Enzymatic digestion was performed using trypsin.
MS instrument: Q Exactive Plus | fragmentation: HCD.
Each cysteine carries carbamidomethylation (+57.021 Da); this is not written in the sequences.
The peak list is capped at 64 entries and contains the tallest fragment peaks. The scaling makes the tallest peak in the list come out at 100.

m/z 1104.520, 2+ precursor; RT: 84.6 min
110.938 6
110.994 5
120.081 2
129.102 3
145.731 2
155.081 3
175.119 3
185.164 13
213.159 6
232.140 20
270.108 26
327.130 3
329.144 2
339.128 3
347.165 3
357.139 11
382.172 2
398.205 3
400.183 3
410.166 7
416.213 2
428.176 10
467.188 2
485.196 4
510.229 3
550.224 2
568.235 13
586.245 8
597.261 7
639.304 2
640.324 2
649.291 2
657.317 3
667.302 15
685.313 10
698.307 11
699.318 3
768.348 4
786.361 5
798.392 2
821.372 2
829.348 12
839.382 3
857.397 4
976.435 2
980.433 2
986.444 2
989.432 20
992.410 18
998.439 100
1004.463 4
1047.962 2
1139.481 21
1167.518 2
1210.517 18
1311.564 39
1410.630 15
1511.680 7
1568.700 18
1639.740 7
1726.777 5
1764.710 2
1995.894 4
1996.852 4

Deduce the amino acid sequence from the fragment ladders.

Precursor: m/z 1104.520; charge: 2+; neutral mass: 2207.025 Da.

y ions: C-terminus first, starting mass water plus a proton (19.018):
y1 175.119: +156.101 = R
y2 232.140: +57.021 = G
y3 347.165: +115.025 = D
y4 510.229: +163.064 = Y
y5 597.261: +87.032 = S
y6 698.307: +101.046 = T
y7 829.348: +131.041 = M
y8 992.410: +163.062 = Y
y9 1139.481: +147.071 = F
y10 1210.517: +71.036 = A
y11 1311.564: +101.047 = T
y12 1410.630: +99.066 = V
y13 1511.680: +101.050 = T
y14 1568.700: +57.020 = G
y15 1639.740: +71.040 = A
y16 1726.777: +87.037 = S
MH+ exceeds the last y ion by 481.26, corresponding to residues not identified by this step

b series, N-terminal end first, starting from the mass of a proton (1.007):
b2 213.159: +212.152 = a gap consistent with L/I + V
b 640.324: +427.165 = residues not identified by this step
b 798.392: +158.068 = a gap consistent with A + S, or G + T

Joining the ladders at b 213.159 and y 1726.777: 269.10 = residues not identified by this step

These steps get as far as [212.152 Da][269.10 Da]SAGTVTAFYMTSYDGR, leaving the gaps open.

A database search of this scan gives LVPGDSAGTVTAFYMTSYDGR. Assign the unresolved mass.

LV accounts for the 212.152 gap (calc. 212.152).
PGD accounts for the 269.10 gap (calc. 269.101).
Its calculated mass is 2207.020 Da, and the precursor gives 2207.025.

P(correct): 0.99
Ion assignments: 175.119 y1, 232.140 y2, 347.165 y3, 510.229 y4, 597.261 y5, 698.307 y6, 829.348 y7, 992.410 y8, 1139.481 y9, 1210.517 y10, 1311.564 y11, 1410.630 y12, 1511.680 y13, 1568.700 y14, 1639.740 y15, 1726.777 y16, 998.439 y19^2, 213.159 b2, 640.324 b7, 798.392 b9, 989.432 y19-H2O^2, 185.164 a2, 155.081 internal PG, 270.108 internal PGD, 357.139 internal PGDS, 428.176 internal PGDSA, 485.196 internal PGDSAG, 120.081 immonium F